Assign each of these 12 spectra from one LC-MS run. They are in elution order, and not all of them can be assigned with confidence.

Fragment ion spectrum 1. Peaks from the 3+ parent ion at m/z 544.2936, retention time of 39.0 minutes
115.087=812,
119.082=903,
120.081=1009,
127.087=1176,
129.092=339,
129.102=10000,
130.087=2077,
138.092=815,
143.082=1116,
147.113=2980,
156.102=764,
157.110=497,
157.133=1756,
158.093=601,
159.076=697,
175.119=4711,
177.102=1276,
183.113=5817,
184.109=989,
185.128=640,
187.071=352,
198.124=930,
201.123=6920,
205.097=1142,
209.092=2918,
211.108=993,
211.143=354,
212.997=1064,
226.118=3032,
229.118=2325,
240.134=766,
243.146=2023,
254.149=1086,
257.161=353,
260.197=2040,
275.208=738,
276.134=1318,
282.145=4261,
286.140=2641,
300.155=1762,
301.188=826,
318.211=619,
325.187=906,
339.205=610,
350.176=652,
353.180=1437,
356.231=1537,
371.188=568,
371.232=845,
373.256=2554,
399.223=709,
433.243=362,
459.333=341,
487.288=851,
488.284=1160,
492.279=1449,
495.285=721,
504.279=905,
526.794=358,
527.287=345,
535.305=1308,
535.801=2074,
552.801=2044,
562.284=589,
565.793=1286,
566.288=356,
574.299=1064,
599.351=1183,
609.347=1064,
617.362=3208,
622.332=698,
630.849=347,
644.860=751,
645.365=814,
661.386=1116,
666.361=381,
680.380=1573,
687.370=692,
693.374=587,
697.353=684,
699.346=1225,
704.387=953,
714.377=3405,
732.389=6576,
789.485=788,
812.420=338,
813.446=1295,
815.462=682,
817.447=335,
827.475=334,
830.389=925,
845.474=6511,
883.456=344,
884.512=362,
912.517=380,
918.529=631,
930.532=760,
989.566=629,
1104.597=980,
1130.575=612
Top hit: no peptide assigned

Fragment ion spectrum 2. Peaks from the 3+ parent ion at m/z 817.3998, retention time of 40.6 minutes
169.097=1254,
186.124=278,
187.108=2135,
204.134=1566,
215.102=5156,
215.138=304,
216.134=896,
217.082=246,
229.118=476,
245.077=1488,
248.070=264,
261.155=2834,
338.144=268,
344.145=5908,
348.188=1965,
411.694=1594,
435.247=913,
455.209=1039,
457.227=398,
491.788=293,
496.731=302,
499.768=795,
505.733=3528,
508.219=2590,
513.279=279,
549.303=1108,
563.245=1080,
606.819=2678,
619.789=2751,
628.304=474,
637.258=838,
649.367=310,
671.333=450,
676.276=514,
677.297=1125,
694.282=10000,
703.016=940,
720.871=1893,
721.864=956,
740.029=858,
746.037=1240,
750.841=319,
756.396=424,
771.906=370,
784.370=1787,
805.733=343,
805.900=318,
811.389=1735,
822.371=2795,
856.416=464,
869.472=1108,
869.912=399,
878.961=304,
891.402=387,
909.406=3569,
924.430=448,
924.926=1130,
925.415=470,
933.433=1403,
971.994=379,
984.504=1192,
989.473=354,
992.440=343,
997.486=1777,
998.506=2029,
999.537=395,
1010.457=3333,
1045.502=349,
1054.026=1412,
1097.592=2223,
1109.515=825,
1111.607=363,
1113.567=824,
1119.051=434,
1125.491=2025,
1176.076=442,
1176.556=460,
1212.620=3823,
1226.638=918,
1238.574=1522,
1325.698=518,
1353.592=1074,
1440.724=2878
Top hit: no confident match

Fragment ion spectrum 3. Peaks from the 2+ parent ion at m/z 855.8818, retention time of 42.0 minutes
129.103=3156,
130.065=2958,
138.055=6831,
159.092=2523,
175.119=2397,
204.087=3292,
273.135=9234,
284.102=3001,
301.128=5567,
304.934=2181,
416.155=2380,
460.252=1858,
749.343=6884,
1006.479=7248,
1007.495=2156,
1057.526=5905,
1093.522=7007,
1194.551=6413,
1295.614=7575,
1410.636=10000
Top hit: NWDTTSGTVTSEEGAR
Estimated confidence: good
Mods: none; Theoretical neutral mass: 1709.7493 Da; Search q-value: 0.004
Ions assigned: 1410.636: y14, 273.135: a2, 1295.614: y13, 1006.479: y10, 1093.522: y11, 749.343: y7, 1194.551: y12, 301.128: b2, 284.102: b2-NH3, 159.092: imm(W), 175.119: y1, 416.155: b3

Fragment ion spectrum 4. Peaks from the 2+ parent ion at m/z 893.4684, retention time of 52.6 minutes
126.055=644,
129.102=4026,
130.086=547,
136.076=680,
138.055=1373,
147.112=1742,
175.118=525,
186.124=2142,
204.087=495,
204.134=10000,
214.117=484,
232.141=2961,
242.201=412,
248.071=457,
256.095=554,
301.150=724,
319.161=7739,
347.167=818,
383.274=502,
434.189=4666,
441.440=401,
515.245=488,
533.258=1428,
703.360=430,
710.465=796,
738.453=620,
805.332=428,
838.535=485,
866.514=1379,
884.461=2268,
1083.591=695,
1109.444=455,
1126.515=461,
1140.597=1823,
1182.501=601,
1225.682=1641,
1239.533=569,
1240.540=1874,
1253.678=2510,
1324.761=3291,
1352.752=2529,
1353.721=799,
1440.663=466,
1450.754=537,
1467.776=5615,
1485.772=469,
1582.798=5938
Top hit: RILGGQLGAGC(cam)GLVDN(deam)GK
Estimated confidence: firm
Mods: carbamidomethylation on C11 and deamidation on N16; Theoretical neutral mass: 1784.9203 Da; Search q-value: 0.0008
Ions assigned: 204.134: y2, 319.161: y3, 1582.798: b16, 1467.776: b15, 434.189: y4, 129.102: y1-H2O, 1352.752: b14, 1253.678: b13, 884.461: precursor-H2O²⁺, 186.124: y2-H2O, 1140.597: b12, 147.112: y1, 1225.682: a13, 533.258: y5, 866.514: b9, 710.465: a7, 301.150: y3-H2O, 738.453: b7, 130.086: y1-NH3, 1450.754: b15-NH3, 383.274: b3, 515.245: y5-H2O, 703.360: y7, 242.201: a2

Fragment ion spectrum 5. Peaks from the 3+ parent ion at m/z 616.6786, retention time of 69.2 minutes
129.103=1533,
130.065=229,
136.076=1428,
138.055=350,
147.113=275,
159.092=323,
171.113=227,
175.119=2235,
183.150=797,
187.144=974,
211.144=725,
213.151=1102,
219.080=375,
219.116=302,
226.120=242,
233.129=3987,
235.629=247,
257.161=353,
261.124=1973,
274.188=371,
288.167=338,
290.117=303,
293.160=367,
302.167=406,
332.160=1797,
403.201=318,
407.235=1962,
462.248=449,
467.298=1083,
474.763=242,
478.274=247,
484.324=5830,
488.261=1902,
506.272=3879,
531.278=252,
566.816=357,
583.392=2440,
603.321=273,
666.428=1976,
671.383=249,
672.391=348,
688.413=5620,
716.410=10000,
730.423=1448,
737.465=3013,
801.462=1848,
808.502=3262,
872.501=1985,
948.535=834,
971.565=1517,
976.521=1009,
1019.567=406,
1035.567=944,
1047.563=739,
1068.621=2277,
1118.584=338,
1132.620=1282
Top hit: no reliable match

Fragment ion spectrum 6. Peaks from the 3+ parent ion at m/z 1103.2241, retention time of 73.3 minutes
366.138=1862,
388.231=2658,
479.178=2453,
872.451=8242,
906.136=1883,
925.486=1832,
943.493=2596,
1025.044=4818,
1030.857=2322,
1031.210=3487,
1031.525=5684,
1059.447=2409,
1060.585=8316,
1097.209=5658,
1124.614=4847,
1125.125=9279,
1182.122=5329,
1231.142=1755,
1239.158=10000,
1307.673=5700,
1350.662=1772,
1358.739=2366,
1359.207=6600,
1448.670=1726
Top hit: TDFDLTHNDKASIVNAVVATPFNRYENVR as its M+1 isotope
Estimated confidence: good
Mods: none; Theoretical neutral mass: 3305.6429 Da; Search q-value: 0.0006
Ions assigned: 1239.158: y22²⁺, 1125.125: y20²⁺+i, 1060.585: y19²⁺, 1307.673: y23²⁺, 1097.209: precursor-NH3³⁺, 1182.122: y21²⁺, 1124.614: y20²⁺, 1025.044: y18²⁺, 388.231: y3, 479.178: b4, 1059.447: b9, 1030.857: y27³⁺

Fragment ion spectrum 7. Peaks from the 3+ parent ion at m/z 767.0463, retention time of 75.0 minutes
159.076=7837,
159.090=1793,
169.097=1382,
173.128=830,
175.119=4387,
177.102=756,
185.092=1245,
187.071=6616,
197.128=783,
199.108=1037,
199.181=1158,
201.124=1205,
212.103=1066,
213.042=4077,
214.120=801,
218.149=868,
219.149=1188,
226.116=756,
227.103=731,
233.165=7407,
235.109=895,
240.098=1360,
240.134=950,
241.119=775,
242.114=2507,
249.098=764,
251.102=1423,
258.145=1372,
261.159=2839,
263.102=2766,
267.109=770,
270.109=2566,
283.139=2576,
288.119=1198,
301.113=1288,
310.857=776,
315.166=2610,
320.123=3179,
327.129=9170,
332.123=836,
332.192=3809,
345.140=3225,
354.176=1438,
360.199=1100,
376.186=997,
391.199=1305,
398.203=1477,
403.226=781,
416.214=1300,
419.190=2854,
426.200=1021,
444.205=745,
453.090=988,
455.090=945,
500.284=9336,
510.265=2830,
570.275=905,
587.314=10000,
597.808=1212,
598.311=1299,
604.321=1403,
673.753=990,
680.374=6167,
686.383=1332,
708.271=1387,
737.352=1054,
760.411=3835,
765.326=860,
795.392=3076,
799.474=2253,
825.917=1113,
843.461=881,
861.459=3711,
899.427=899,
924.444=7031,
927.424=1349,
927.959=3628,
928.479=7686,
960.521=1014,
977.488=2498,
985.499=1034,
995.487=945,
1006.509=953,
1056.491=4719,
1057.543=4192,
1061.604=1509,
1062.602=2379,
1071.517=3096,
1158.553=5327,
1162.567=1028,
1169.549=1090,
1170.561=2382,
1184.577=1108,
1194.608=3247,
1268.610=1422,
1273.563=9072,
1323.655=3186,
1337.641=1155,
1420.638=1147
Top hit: DATGVGFDVIEHEELVSPANAK as its M+1 isotope
Estimated confidence: firm
Mods: none; Theoretical neutral mass: 2297.1176 Da; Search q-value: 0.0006
Ions assigned: 587.314: y6, 500.284: y5, 327.129: b4-H2O, 159.076: a2, 187.071: b2, 1057.543: y10, 332.192: y3, 927.959: y17²⁺, 1194.608: y11, 345.140: b4, 1323.655: y12, 320.123: int GFD, 419.190: int VGFD, 315.166: y3-NH3, 283.139: int PAN, 270.109: b3-H2O, 977.488: y18²⁺, 354.176: int PANA, 258.145: int TGV, 686.383: y7, 416.214: a5, 598.311: y11²⁺+i, 597.808: y11²⁺, 201.124: y2-NH3, 288.119: b3, 825.917: y15²⁺, 426.200: b5-H2O, 240.134: int TGV-H2O, 218.149: y2, 214.120: int GVG, 403.226: y4, 444.205: b5

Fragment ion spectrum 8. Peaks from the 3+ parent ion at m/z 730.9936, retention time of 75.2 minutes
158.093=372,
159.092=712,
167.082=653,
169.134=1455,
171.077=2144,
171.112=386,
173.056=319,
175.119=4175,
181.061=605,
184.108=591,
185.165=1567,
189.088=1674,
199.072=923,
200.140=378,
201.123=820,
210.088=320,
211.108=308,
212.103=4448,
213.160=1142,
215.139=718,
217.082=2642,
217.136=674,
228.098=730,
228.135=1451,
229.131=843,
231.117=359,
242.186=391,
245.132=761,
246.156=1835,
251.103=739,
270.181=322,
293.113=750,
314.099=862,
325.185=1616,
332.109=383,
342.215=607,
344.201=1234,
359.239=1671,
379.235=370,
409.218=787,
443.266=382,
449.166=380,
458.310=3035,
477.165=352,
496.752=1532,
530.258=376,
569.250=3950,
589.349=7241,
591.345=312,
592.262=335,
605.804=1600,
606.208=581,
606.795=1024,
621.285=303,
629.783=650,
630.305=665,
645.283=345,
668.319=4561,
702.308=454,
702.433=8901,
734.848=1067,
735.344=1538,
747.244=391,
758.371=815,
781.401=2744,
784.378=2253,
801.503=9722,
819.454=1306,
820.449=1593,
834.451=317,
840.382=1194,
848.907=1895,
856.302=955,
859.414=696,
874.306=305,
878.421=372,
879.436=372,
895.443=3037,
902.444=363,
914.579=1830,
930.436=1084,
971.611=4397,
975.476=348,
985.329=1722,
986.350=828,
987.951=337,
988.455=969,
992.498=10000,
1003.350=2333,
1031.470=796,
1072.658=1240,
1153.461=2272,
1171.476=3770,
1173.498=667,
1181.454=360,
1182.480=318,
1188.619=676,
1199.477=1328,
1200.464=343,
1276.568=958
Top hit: ESDYEVEEPVPNIVC(cam)YAR + a sodium ion in place of a proton (+21.982 Da) (site open)
Estimated confidence: good
Ions assigned: 992.498: y8, 668.319: y5, 175.119: y1, 569.250: y4, 1171.476: a10, 895.443: y7, 781.401: y6, 217.082: b2, 1003.350: b8, 784.378: y13²⁺, 848.907: y14²⁺, 246.156: y2, 189.088: a2, 325.185: int PNI, 735.344: y12²⁺+i, 496.752: y8²⁺, 1199.477: b10, 840.382: y14-NH3²⁺, 930.436: y15²⁺, 734.848: y12²⁺, 856.302: b7-H2O, 199.072: b2-H2O, 314.099: b3-H2O, 229.131: y2-NH3, 1031.470: y17²⁺, 409.218: y3, 1188.619: y10, 606.208: b5-H2O, 332.109: b3, 158.093: y1-NH3, 878.421: y7-NH3, 1181.454: b10-H2O, 477.165: b4-H2O, 975.476: y8-NH3, 987.951: y16²⁺, 874.306: b7

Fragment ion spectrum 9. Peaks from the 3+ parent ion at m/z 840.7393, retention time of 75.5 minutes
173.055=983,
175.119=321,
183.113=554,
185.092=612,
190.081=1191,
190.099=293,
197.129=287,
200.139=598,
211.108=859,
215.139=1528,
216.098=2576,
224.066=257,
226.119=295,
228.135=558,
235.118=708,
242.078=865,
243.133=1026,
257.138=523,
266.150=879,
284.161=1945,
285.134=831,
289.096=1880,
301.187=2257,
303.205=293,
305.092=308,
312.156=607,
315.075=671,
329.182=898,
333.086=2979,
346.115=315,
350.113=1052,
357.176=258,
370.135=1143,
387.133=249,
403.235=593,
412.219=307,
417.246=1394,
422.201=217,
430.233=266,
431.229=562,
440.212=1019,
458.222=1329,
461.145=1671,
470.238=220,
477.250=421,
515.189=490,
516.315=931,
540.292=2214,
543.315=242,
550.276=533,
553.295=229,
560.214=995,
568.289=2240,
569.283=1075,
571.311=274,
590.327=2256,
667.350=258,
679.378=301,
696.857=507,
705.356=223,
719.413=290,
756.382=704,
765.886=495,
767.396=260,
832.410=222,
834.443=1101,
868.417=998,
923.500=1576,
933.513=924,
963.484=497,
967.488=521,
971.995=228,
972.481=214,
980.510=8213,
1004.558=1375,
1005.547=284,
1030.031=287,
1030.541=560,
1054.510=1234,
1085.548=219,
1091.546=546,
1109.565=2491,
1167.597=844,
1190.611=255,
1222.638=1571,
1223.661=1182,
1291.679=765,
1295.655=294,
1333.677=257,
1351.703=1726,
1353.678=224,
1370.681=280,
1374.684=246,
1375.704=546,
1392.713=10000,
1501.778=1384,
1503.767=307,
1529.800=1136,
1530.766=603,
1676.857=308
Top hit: DGC(cam)QVPSVFHPQLSVYDISSQR as its M+1 isotope
Estimated confidence: firm
Mods: carbamidomethylation on C3; Theoretical neutral mass: 2518.1911 Da; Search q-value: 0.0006
Ions assigned: 1392.713: y12, 980.510: y17²⁺, 333.086: b3, 590.327: y5, 568.289: int PSVFH, 284.161: int VPS, 461.145: b4, 1054.510: y9, 1529.800: y13, 868.417: y7, 560.214: b5, 173.055: b2, 329.182: int QLS, 266.150: int VPS-H2O, 1167.597: y10, 756.382: y13-H2O²⁺, 315.075: b3-H2O, 431.229: int PSVF, 1030.541: y18²⁺+i, 1375.704: y12-NH3, 967.488: y8, 696.857: y12²⁺, 477.250: y4, 175.119: y1, 305.092: a3, 1676.857: y14, 412.219: int QVPS, 1295.655: y11, 1030.031: y18²⁺, 1374.684: y12-H2O, 971.995: y17-NH3²⁺, 705.356: y6, 1085.548: y19-NH3²⁺

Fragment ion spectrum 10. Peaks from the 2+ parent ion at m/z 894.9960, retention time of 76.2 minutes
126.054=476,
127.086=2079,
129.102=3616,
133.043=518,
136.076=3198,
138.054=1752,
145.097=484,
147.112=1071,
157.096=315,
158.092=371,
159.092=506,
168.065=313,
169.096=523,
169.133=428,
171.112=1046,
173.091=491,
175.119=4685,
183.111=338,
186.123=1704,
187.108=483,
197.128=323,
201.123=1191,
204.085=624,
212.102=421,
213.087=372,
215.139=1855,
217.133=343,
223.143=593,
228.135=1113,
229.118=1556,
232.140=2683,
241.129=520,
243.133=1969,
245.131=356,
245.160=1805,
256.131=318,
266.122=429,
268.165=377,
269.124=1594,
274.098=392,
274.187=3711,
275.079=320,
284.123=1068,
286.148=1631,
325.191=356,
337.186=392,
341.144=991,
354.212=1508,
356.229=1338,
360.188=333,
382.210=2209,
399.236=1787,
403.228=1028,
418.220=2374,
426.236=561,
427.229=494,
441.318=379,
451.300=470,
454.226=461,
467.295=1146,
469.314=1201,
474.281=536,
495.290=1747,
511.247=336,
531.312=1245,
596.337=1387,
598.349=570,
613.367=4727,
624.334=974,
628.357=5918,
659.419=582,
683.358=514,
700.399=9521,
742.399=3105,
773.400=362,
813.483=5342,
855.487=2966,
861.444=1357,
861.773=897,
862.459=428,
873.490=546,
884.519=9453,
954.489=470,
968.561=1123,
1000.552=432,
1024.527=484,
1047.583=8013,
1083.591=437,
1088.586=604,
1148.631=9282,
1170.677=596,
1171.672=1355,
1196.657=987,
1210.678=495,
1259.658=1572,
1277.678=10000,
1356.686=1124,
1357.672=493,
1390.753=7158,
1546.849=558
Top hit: LGGK(carb)LETYAISPIEVR
Estimated confidence: good
Mods: carbamylation on K4; Theoretical neutral mass: 1787.9781 Da
Ions assigned: 1277.678: y11, 700.399: y6, 884.519: y8, 1148.631: y10, 1047.583: y9, 1390.753: y12, 813.483: y7, 613.367: y5, 175.119: y1, 274.187: y2, 136.076: imm(Y), 382.210: b4-NH3, 243.133: int LE, 215.139: int LE-CO, 399.236: b4, 495.290: b5-NH3, 286.148: int GGK(carb), 1259.658: y11-H2O, 229.118: int EV, 596.337: y5-NH3, 201.123: int IS, 228.135: b3, 171.112: b2, 403.228: y3, 624.334: b6-NH3, 158.092: y1-NH3, 183.111: int IS-H2O

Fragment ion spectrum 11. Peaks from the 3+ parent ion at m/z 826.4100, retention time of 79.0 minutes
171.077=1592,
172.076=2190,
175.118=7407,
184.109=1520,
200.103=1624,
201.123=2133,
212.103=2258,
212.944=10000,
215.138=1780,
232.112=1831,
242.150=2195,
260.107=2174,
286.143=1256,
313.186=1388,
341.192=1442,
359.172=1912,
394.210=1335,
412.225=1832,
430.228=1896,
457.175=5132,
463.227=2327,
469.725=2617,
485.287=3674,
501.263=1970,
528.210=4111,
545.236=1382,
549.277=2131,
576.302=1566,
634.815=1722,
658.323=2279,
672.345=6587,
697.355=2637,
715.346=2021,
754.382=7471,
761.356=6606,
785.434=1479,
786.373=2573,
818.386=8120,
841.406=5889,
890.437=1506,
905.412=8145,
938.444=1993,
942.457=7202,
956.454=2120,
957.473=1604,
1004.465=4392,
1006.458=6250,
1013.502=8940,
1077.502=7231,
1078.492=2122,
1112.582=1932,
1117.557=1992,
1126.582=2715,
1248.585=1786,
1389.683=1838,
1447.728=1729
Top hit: QMVDAIGASTLQAIATSGPDM(ox)QVR as its M+1 isotope
Estimated confidence: firm
Mods: oxidation on M21; Theoretical neutral mass: 2475.2098 Da; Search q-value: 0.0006
Ions assigned: 1013.502: y10-CH4SO, 905.412: y8, 818.386: y7, 754.382: y7-CH4SO, 175.118: y1, 1077.502: y10, 942.457: y9-CH4SO, 761.356: y6, 1006.458: y9, 457.175: b4-NH3, 528.210: b5-NH3, 1126.582: y11-CH4SO, 786.373: b8, 658.323: b6, 242.150: int LQ, 260.107: b2, 549.277: y4, 956.454: b10-H2O, 715.346: b7, 359.172: b3, 430.228: int STLQ, 1389.683: y13, 232.112: a2, 215.138: int TL, 200.103: int QA, 957.473: y19-H2O²⁺, 313.186: int LQA, 545.236: b5

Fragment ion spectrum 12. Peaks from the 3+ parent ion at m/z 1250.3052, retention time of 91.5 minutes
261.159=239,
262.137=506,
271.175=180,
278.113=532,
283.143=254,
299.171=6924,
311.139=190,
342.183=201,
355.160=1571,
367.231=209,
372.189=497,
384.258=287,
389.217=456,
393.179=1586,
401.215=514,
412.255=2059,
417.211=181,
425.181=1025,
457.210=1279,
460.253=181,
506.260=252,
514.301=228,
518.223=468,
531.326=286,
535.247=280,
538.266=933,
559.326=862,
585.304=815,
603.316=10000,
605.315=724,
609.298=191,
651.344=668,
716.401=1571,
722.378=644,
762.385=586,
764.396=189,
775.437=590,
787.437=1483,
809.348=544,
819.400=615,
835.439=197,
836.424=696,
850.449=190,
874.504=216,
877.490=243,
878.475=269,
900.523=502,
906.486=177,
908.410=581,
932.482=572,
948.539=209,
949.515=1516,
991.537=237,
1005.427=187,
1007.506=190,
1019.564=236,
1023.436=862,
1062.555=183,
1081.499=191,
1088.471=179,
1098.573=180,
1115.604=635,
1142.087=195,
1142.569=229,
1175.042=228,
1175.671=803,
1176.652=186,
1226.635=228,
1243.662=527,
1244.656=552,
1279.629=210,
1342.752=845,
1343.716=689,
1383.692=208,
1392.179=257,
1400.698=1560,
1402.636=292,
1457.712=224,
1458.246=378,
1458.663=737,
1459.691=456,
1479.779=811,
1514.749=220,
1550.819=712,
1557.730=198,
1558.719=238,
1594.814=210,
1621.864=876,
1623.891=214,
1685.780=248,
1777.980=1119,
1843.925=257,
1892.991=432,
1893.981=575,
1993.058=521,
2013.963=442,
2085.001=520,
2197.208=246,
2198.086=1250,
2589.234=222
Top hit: YNSANGKPFQWEKSILHLEWEFKDDISPIVR as its M+2 isotope
Estimated confidence: speculative
Not ruled out: STGPFITESAKSPSNGGVGVVSPFAINRNGPYIVDGR as its M+1 isotope, speculative
Another sequence also explains some of the peaks.
Ions assigned for the leading candidate: 651.344: y11-NH3²⁺, 819.400: b14²⁺, 932.482: b16²⁺, 278.113: b2, 1243.662: precursor-H2O³⁺, 1458.246: y23²⁺, 2197.208: y18, 1279.629: b21²⁺

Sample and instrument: Species: Dreissena polymorpha. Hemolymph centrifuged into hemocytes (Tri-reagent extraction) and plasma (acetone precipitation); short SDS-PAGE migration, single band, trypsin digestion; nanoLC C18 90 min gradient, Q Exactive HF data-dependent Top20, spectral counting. Digestion was done with trypsin. The peptides were measured on Q Exactive HF.